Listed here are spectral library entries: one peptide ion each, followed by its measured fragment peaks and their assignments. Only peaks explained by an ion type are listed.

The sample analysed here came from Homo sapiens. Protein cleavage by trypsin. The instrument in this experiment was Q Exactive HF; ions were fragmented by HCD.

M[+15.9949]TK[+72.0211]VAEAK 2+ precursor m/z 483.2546
{200.1395, 7} y2-H2O;
{201.0870, 8} int. AE;
{218.1502, 100} y2;
{221.0956, 17} a2;
{249.0912, 16} b2;
{272.1985, 10} int. K[+72.0211]V-CO;
{284.1612, 16} int. TK[+72.0211]-H2O;
{300.1566, 11} int. VAE;
{300.1920, 8} int. K[+72.0211]V;
{302.1716, 7} int. TK[+72.0211];
{329.1821, 23} y3-H2O;
{347.1932, 16} y3;
{359.2096, 7} y6++;
{371.2320, 7} int. K[+72.0211]VA;
{385.2082, 10} b3-CH4SO;
{400.7299, 12} y7-H2O++;
{418.2310, 77} y4;
{431.1923, 6} b3-H2O;
{449.2076, 22} b3;
{474.2442, 14} precursor-H2O++;
{499.2909, 5} y5-H2O;
{500.2755, 7} y5-NH3;
{517.2983, 88} y5;
{717.4125, 61} y6;
{818.4633, 19} y7
Estimated probability: 90%